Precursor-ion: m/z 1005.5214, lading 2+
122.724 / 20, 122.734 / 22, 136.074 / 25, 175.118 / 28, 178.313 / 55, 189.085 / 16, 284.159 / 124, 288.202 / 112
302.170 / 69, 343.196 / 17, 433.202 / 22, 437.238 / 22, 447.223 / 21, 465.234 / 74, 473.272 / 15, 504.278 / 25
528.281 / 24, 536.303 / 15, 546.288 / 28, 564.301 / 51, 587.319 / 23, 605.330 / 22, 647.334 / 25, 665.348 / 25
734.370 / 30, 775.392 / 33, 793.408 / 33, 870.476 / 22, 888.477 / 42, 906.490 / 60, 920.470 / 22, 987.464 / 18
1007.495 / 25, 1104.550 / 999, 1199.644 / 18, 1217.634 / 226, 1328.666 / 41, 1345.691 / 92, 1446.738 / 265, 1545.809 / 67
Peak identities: {"y1": 175.118, "y2": 288.202, "y4": 504.278, "y6": 734.370, "y8": 920.470, "y9": 1007.495, "y10": 1104.550, "y11": 1217.634, "y12": 1345.691, "y13": 1446.738, "y14": 1545.809, "b2": 189.085, "b3": 302.170, "b4": 465.234, "b5": 564.301, "b6": 665.348, "b7": 793.408, "b8": 906.490, "y12-NH3": 1328.666, "b3-H2O": 284.159, "b4-H2O": 447.223, "b5-H2O": 546.288, "b6-H2O": 647.334, "b7-H2O": 775.392, "b8-H2O": 888.477, "a4": 437.238, "a5": 536.303, "int. TQL": 343.196, "Y immonium": 136.074}
Rank 1: STLYVTQLPSSVTETDLR
Match probability: 99%
Molecular formula: C87H144N22O32
Intensity explained: 91%
Bond coverage: 13 of 17
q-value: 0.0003
Measured neutral mass: 2009.028 Da

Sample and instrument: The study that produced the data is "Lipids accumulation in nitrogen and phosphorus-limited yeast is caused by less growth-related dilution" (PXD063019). Organisms in this study: Yarrowia lipolytica and Rhodotorula toruloides. Peptides were produced with trypsin as the protease. Fragmentation method: HCD.